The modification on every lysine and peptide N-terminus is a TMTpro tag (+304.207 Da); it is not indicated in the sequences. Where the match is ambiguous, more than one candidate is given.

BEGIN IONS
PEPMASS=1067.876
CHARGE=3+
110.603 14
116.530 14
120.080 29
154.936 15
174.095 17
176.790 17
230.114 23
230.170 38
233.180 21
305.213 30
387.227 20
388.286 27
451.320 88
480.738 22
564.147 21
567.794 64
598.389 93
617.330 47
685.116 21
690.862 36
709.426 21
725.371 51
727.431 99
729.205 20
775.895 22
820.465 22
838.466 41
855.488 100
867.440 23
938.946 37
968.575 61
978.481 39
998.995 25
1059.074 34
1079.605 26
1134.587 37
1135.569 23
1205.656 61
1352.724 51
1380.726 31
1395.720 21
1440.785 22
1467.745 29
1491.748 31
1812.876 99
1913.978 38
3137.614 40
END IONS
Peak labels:
451.32 → y1 +K
598.39 → y2 +F
727.43 → y3 +E
855.49 → y4 +Q
968.58 → y5 +I
1134.59 → b9
567.79 → b9 2+
617.33 → b10 2+ +V
1380.73 → b11 +F
690.86 → b11 2+
1467.75 → b12 +S
938.95 → b15 2+ +M(ox)FD
709.43 → y3-H2O
838.47 → y4-NH3
1079.61 → y6-NH3
725.37 → b12-H2O 2+
1812.88 → b15-CH4SO
1352.72 → a11
230.11 → int QT
120.08 → imm(F)
305.21 → cleaved tag
Call: RAGAEGSSNVFSM(ox)FDQTQIQEFK
Confidence: 99%
Close rivals: -
Formula: C127[13C]14H219N33[15N]4O45S
Intensity explained: 62%
Protein match: Myosin regulatory light chain 11 (Myl11, P97457)
Location: 9-31
Neutral mass: 3200.606 Da
Order not fixed by the main ion series: R1-N9, M13-D15, Q16-Q18

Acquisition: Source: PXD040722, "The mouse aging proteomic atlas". The sample derives from Mus musculus. The sample: strain: C57BL/6J; genotype: wild type; mixed in run: ages 6, 15, 24 and 30 months. For digestion, trypsin was used. The mass spectrometer was Orbitrap Fusion Lumos.